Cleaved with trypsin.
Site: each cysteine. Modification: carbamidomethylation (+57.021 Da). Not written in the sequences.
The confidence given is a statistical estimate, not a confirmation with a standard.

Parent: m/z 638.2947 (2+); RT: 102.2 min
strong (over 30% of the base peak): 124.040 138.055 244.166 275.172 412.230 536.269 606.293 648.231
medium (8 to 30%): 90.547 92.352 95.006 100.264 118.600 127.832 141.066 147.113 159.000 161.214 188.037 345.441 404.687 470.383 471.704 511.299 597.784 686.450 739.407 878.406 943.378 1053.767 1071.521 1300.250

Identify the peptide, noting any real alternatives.
GM(+15.99)GGAM(+15.99)DLVHGAK [99%]

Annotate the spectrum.
b2-CH4SO+ (141.07) | y1+ (147.11) | y3+ (275.17) | y4+ (412.23) | y5+ (511.30) | y11++ (536.27) | parent-CH4SO++ (606.29) | y7+ (739.41) | y11+ (1071.52)

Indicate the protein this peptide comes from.
Succinyl-CoA:3-ketoacid coenzyme A transferase subunit B (scoB, P56007, Helicobacter pylori), residues 121 to 133.

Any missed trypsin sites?
There are none.